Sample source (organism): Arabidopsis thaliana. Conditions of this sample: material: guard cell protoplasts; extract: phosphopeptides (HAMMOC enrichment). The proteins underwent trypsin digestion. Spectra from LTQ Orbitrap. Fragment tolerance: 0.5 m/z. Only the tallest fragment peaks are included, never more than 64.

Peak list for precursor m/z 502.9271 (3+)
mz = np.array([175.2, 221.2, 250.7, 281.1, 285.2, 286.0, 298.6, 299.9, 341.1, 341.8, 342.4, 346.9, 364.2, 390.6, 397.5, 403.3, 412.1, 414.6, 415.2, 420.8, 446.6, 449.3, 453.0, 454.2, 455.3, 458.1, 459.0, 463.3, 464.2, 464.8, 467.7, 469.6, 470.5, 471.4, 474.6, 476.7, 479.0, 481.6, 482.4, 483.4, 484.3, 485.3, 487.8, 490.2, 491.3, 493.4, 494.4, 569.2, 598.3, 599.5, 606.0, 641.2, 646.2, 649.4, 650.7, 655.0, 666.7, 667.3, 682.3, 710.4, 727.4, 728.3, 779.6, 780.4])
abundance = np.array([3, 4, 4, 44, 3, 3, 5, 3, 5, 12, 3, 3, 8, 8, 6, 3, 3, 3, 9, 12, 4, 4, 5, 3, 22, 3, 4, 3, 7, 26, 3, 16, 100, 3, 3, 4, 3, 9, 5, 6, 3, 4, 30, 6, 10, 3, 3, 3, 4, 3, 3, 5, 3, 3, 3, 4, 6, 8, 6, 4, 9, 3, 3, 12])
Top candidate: KKGGNIELS[Phospho]PVER, probability 99%
Modified residues: phosphorylation on S9
Calculated mass: 1505.7603 Da
Precursor error: -0.6 ppm
Intensity explained: 49%
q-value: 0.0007
Measured neutral mass: 1505.759 Da
Order not fixed by the main ion series: K1-N5, S9-P10, V11-E12
Annotated peaks: [(175.2, "y1"), (281.1, "b8+++"), (341.8, "y6-H3PO4++"), (364.2, "b7++"), (390.6, "y6++"), (403.3, "y3"), (420.8, "b8++"), (455.3, "y7++ or b9-H3PO4++"), (470.5, "precursor-H3PO4+++"), (485.3, "b5"), (598.3, "b6"), (667.3, "y5"), (727.4, "b7"), (728.3, "b7 isotope"), (780.4, "y6")]